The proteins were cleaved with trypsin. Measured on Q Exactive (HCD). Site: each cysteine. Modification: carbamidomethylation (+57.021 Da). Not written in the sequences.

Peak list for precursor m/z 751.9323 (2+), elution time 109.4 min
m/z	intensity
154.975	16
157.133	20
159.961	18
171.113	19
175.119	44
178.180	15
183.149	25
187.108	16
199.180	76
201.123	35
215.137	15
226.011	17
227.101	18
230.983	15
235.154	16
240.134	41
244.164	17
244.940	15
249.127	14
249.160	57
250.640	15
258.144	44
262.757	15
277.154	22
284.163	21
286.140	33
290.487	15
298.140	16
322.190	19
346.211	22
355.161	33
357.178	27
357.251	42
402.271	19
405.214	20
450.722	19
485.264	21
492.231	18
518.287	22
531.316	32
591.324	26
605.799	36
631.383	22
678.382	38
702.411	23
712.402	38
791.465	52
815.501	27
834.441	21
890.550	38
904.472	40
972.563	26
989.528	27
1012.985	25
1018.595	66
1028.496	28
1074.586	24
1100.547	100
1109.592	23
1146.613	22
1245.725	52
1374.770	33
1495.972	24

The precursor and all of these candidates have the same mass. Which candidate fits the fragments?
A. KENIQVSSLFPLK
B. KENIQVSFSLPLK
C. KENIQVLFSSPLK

C: KENIQVLFSSPLK. Matched fragment ions of the b and y series: 10 for A, 10 for B and 13 for C.

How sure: high, 99%
Peak assignments: 240.134 (b2-H2O); 258.144 (b2); 355.161 (b3-NH3); 357.178 (int ENI); 357.251 (y3); 485.264 (b4); 531.316 (y5); 678.382 (y6); 712.402 (b6); 791.465 (y7); 890.550 (y8); 972.563 (b8); 1018.595 (y9); 1146.613 (b10); 1245.725 (y11); 1374.770 (y12)